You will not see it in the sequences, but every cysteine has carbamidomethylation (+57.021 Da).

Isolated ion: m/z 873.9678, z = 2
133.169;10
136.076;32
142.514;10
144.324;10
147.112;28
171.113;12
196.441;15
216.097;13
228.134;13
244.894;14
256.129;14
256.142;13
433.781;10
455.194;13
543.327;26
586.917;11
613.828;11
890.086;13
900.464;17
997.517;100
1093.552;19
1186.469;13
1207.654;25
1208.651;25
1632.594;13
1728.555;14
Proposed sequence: AVNPGTPLPPMEPWLK
Estimated confidence: 0.90
Error: +2.1 ppm
Share of listed intensity explained: 53%
Bonds covered: 6 of 15
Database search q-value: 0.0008
Protein's organism: Sparus aurata
Observed mass: 1745.921 Da
Interpreted peaks: y8 997.517 | y1 147.112 | y4 543.327 | y10 iso1 1208.651 | y10 1207.654 | y7 900.464 | internal-PGT 256.129 | internal-PPME 455.194 | b2 171.113

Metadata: Biological source: Sparus aurata. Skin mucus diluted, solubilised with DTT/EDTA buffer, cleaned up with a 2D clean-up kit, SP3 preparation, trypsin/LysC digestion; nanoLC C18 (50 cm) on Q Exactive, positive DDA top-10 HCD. For digestion, trypsin was used. The mass spectrometer was Q Exactive.